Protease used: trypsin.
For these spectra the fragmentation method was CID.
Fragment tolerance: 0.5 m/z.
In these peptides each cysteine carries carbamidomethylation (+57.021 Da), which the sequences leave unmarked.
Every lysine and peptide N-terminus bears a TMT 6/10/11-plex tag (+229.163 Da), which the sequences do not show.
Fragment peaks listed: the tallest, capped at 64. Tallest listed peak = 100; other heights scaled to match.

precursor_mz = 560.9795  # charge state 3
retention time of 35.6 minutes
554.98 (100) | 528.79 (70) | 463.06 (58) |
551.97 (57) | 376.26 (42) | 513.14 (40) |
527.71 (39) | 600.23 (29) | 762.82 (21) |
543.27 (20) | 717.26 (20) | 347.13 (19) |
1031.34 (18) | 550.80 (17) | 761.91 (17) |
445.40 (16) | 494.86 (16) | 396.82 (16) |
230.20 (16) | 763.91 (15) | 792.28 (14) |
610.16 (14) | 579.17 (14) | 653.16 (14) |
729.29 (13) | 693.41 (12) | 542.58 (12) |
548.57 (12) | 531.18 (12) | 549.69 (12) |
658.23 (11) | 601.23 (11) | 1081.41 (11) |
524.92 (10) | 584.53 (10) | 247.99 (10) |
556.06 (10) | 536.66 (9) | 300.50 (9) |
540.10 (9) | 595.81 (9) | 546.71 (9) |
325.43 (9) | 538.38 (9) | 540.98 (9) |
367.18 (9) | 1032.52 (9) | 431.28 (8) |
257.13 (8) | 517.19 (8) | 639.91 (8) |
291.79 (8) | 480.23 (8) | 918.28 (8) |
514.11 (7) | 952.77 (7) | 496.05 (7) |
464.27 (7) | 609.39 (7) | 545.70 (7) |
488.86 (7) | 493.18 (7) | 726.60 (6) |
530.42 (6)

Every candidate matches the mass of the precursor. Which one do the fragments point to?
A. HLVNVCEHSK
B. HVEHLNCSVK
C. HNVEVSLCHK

Final answer: A, HLVNVCEHSK. b and y ions with a match: 21 for A, 6 for B and 8 for C.

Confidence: 0.99
Labelled peaks: 554.98 -> parent-18(3+) | 463.06 -> y2 | 551.97 -> y7(2+) | 376.26 -> y1 | 600.23 -> y3 | 347.13 -> b4(2+) | 445.40 -> y5(2+) | 494.86 -> y6(2+) | 396.82 -> b5(2+) | 792.28 -> b5 | 610.16 -> b8(2+) | 579.17 -> b3 | 653.16 -> b9(2+) | 729.29 -> y4 | 693.41 -> b4 | 658.23 -> y9(2+) | 1081.41 -> b7 | 300.50 -> y3(2+) | 367.18 -> b1 | 480.23 -> b2